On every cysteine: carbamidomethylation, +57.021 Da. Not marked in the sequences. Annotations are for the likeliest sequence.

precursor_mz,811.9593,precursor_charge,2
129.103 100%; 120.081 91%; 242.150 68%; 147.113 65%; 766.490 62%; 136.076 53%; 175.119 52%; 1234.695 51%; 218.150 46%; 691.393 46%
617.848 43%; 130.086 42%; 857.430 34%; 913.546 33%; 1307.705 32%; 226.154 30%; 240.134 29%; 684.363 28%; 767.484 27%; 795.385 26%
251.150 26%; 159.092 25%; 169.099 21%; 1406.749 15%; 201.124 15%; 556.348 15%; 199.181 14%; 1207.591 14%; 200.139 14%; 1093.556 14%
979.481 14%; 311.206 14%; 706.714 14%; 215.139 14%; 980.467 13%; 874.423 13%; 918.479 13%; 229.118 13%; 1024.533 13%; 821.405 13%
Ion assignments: 147.11 -> y1 +K, 218.15 -> y2 +A, 556.35 -> y6, 766.49 -> y8 +PL, 913.55 -> y9 +F, 1234.70 -> y12 +PSH, 617.85 -> y12^2+, 691.39 -> y13^2+ +F, 242.15 -> b3 +AGI, 857.43 -> b8, 129.10 -> y1-H2O, 130.09 -> y1-NH3, 200.14 -> y2-H2O, 201.12 -> y2-NH3, 169.10 -> internal PA, 240.13 -> internal PAA, 120.08 -> F immonium
Likeliest peptide: AGIFPSHFPLPAAVAK 0.90
Precursor error: +3.7 ppm; Intensity explained: 61%; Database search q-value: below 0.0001; Neutral mass: 1621.904 Da; Order not shown by the fragments: A1-I3, P5-H7, P9-L10, P11-V14

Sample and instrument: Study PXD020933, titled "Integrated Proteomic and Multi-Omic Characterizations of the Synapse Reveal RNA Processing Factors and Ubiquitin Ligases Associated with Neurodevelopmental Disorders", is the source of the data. Species in the dataset: Homo sapiens and Mus musculus. The proteins underwent trypsin digestion. MS/MS on Q Exactive, fragmentation by HCD.